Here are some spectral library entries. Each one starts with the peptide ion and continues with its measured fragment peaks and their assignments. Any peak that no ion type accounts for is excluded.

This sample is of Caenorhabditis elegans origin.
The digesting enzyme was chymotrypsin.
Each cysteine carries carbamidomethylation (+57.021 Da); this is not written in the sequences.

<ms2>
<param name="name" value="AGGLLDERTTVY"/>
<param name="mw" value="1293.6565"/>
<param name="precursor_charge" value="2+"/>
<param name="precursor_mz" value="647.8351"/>
<m_z>129.066 136.076 182.081 186.088 271.177 299.171 768.392 883.419 986.530 996.504 1014.523</m_z>
<int>146 373 387 384 515 196 667 904 190 999 228</int>
<assignment>"b2" "imm Y" "y1" "b3" "a4" "b4" "y6" "y7" "a10" "y8" "b10"</assignment>
</ms2>
Conf.: almost certain, 99%

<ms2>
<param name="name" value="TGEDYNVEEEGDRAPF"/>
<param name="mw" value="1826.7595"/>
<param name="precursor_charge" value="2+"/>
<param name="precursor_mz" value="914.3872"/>
<m_z>159.077 187.072 245.077 263.140 270.109 278.114 288.119 302.099 385.136 393.141 403.147 490.279 538.216 548.200 566.211 605.307 662.328 663.229 680.254 773.356 779.323 791.370 902.398 920.412 1031.447 1049.456 1148.525 1245.542 1262.568 1425.631 1494.603 1540.659</m_z>
<int>148 70 76 313 51 72 127 123 98 61 211 277 68 57 61 46 346 102 41 62 41 320 131 416 218 999 513 134 464 178 70 127</int>
<assignment>"b2" "internal GE" "internal ED" "y2" "b3-H2O" "internal YN" "b3" "internal GED" "b4-H2O" "internal DYN" "b4" "y4" "a5" "b5-H2O" "b5" "y5" "y6" "b6-NH3" "b6" "y7-H2O" "b7" "y7" "y8-H2O" "y8" "y9-H2O" "y9" "y10" "y11-NH3" "y11" "y12" "b13" "y13"</assignment>
</ms2>
Conf.: almost certain, 99%

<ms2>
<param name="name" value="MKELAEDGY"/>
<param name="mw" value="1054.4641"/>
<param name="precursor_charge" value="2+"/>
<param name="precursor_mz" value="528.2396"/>
<m_z>104.053 136.076 173.056 173.092 182.081 185.129 201.087 215.139 221.092 227.066 239.103 243.134 245.077 260.143 296.161 314.172 316.114 336.120 354.131 371.175 371.230 373.136 389.186 442.267 474.275 502.271 573.308 702.351 924.432</m_z>
<int>114 787 75 89 999 63 194 68 64 72 483 88 67 174 59 89 97 91 111 94 86 57 301 78 62 129 128 102 74</int>
<assignment>"imm M" "imm Y" "internal DG" "internal AE-CO" "y1" "internal LA" "internal AE" "internal EL-CO" "y2-H2O" "internal ED-H2O" "y2" "internal EL" "internal ED" "b2" "internal ELA-H2O" "internal ELA" "internal AED" "y3-H2O" "y3" "b3-H2O" "internal KEL" "internal AEDG" "b3" "internal KELA" "a4" "b4" "b5" "b6" "y8"</assignment>
</ms2>
Conf.: almost certain, 99%

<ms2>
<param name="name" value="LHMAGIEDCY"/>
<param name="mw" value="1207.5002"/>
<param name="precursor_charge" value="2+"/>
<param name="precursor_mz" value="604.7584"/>
<m_z>110.071 133.043 136.076 182.082 223.156 248.071 251.151 260.107 269.108 276.066 324.102 342.113 382.192 397.167 453.229 482.256 510.251 595.341 623.335 724.383 752.378 867.405 1027.436</m_z>
<int>109 564 617 613 136 107 999 102 163 275 233 414 978 71 307 190 922 499 974 109 364 312 72</int>
<assignment>"imm H" "imm C(cam)" "imm Y" "y1" "a2" "internal DC-CO" "b2" "internal MAG" "internal HM" "internal DC" "y2-H2O" "y2" "b3" "internal HMAG" "b4" "a5" "b5" "a6" "b6" "a7" "b7" "b8" "b9"</assignment>
</ms2>
Conf.: almost certain, 99%